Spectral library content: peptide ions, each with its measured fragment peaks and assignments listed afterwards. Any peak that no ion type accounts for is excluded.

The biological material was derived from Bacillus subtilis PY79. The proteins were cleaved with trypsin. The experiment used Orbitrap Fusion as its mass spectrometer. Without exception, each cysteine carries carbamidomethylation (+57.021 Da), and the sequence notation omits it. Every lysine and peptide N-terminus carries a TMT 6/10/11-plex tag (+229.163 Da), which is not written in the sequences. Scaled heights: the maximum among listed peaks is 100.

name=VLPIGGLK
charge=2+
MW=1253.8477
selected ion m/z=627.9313
m/z	relative abundance	annotation
183.150	7	int(LP-CO)
211.145	4	int(LP)
230.171	73	tag ion
268.167	2	int(PIG)
301.245	39	a1
325.188	4	int(PIGG)
329.240	77	b1
376.277	32	y1
414.329	10	a2
438.273	3	int(PIGGL)
442.324	49	b2
489.362	9	y2
539.378	4	b3
546.383	15	y3
603.405	44	y4
624.467	4	a4
652.462	6	b4
709.485	4	b5
716.489	14	y5
766.506	5	b6
813.542	100	y6
851.595	3	a7
879.589	4	b7
926.626	31	y7
1254.859	71	p
Match probability: 0.99

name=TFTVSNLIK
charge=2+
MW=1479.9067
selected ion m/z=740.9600
m/z	relative abundance	annotation
230.171	100	tag ion
303.224	17	a1
315.167	4	int(SNL)
331.219	33	b1
376.277	67	y1
450.293	10	a2
460.277	4	b2-H2O
478.288	21	b2
489.362	22	y2
551.342	11	a3
561.325	9	b3-H2O
579.336	37	b3
602.446	15	y3
650.410	8	a4
660.394	5	b4-H2O
678.405	22	b4
716.489	8	y4
737.438	4	a5
747.426	6	b5-H2O
765.437	24	b5
803.522	33	y5
851.487	12	a6
861.471	13	b6-H2O
879.481	47	b6
902.591	8	y6
964.569	10	a7
992.566	34	b7
1003.640	9	y7
1105.650	16	b8
1150.709	13	y8
1480.920	81	p
Match probability: 0.99

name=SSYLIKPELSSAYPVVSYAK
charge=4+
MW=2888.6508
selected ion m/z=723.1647
m/z	relative abundance	annotation
136.076	24	immonium Y
230.171	100	tag ion
376.277	75	y1
447.314	29	y2
697.410	31	y4
796.479	19	y5
949.540	7	b13²⁺
992.602	7	y7
1150.726	61	b6
1376.826	18	b8
1645.959	21	b11-H2O
1663.971	36	b11
1717.002	20	b12-H2O
1735.011	79	b12
1870.077	17	a13
1898.071	42	b13
Match probability: 0.90

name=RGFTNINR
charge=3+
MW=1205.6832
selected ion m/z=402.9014
m/z	relative abundance	annotation
112.087	11	immonium R-NH3
120.081	40	immonium F
158.093	14	y1-NH3
175.119	42	y1
193.640	8	b1²⁺
216.098	4	int(TN)
230.171	17	tag ion
272.136	19	y2-NH3
289.163	19	y2
337.204	4	b4-H2O²⁺
346.209	5	b4²⁺
394.225	3	b5-H2O²⁺
394.720	3	b5-NH3²⁺
397.228	4	p-NH3³⁺
415.298	13	a2
426.267	44	b2-NH3
443.293	5	b2
499.263	16	y4-NH3
516.289	28	y4
562.368	13	a3
573.336	26	b3-NH3
600.312	6	y5-NH3
617.338	14	y5
663.413	20	a4
674.385	9	b4-NH3
691.407	7	b4
764.407	4	y6
777.456	33	a5
788.427	13	b5-NH3
805.453	100	b5
821.427	17	y7
890.543	20	a6
918.541	6	b6
Match probability: 0.99